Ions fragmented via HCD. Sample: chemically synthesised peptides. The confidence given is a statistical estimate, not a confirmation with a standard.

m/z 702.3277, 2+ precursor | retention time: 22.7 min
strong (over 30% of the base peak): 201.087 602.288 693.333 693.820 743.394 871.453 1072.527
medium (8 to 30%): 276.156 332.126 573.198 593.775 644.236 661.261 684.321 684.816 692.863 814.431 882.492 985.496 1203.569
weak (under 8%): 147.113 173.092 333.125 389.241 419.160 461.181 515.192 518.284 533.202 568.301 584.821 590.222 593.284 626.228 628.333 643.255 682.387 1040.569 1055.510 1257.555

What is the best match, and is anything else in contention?
AEMSNGAPQELEK
Confidence: 0.99
Next best: none

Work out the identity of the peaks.
147.113 (y1+), 173.092 (a2+), 201.087 (b2+), 276.156 (y2+), 332.126 (b3+), 333.125 (internal MSN), 389.241 (y3+), 419.160 (b4+), 515.192 (b5-H2O+), 518.284 (y4+), 533.202 (b5+), 573.198 (b6-NH3+), 590.222 (b6+), 593.284 (y11-H2O++), 593.775 (y11-NH3++), 602.288 (y11++), 628.333 (y5-H2O+), 643.255 (b7-H2O+), 644.236 (b7-NH3+), 661.261 (b7+), 693.820 (p-NH3++), 743.394 (y6+), 814.431 (y7+), 871.453 (y8+), 985.496 (y9+), 1055.510 (y10-NH3+), 1072.527 (y10+), 1203.569 (y11+)